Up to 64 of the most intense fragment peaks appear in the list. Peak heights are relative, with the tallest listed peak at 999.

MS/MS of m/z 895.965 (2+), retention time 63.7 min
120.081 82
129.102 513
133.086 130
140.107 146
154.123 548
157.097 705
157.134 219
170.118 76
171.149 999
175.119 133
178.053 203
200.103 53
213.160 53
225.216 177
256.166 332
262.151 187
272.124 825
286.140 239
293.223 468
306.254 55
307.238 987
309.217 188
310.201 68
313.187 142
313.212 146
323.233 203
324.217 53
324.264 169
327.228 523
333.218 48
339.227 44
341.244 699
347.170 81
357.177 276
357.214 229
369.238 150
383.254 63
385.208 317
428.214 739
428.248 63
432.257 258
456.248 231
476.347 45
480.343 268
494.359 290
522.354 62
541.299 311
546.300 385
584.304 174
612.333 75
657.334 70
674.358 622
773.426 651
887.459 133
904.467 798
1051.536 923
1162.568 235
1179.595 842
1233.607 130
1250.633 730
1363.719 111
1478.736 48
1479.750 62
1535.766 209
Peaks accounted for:
mz,ion
1051.536,y9
1179.595,y10
272.124,internal-VGD
904.467,y8
428.214,b4
1250.633,y11
157.097,b1
773.426,y7
674.358,y6
129.102,a1
546.300,y5
256.166,b2
385.208,internal-VGDL
541.299,b5
357.177,internal-GDLA
432.257,y4
286.140,internal-GDL
1162.568,y10-17
1535.766,y14
262.151,y2
313.187,b3
175.119,y1
887.459,b8
1233.607,y11-17
1363.719,y12
120.081,immonium F
347.170,internal-AQF
612.333,b6
657.334,y6-17
1479.750,y13+i
200.103,internal-AQ
1478.736,y13
First choice: [Carbamyl]-IVGDLAQFMVQNGLSR
Match probability: 0.85
Lower-ranked matches: none of these, probability 0.15
Modifications: carbamylation on the N-terminus
Molecular formula: C77H127N23O24S
Monoisotopic mass: 1789.9145 Da
Explained intensity: 59%
Bond coverage: 14 of 15

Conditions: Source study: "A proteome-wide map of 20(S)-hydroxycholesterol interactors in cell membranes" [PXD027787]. This one is from Mus musculus. Sample details: strain: NIH3T3; material: cell lysate; extract: biotinylated 20(S)-hydroxycholesterol probe pulldown. enzyme=trypsin. Fragmentation was carried out by HCD.